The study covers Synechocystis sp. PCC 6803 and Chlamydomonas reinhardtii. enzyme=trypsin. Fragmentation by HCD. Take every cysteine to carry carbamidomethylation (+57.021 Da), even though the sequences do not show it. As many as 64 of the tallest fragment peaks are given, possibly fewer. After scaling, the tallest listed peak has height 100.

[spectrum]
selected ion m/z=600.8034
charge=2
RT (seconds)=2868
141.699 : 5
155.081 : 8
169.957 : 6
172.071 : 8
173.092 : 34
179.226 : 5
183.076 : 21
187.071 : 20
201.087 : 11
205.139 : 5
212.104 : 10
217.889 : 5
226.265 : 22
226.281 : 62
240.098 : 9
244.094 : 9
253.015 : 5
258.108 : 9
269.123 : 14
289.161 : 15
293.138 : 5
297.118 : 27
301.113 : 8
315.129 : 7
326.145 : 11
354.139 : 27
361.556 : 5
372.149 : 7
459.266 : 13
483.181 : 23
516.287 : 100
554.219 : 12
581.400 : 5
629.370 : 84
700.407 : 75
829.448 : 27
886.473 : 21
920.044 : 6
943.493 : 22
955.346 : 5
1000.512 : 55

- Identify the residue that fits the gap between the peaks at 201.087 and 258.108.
  gap=57.021; residue=glycine (G); residue mass=57.021

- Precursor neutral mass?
  1199.592 Da, found by subtracting 1.00728 from the m/z and multiplying the difference by 2.

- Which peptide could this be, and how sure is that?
  EAGGGEALGGLGGR (99%)

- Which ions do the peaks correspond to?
  289.161 (y3 +GGR), 459.266 (y5 +GL), 516.287 (y6 +G), 629.370 (y7 +L), 700.407 (y8 +A), 829.448 (y9 +E), 886.473 (y10 +G), 943.493 (y11 +G), 1000.512 (y12 +G), 201.087 (b2 +EA), 258.108 (b3 +G), 315.129 (b4 +G), 372.149 (b5 +G), 183.076 (b2-H2O), 240.098 (b3-H2O), 297.118 (b4-H2O), 354.139 (b5-H2O), 483.181 (b6-H2O), 554.219 (b7-H2O), 173.092 (a2), 172.071 (GGG internal), 187.071 (GE internal), 244.094 (GGE internal), 301.113 (GGGE internal)

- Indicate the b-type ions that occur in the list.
  b2, b3, b4 and b5.

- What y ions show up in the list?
  y3, y5, y6, y7, y8, y9, y10, y11 and y12.

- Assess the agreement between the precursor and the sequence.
  The error is +2.3 ppm relative to the theoretical m/z of 600.8020.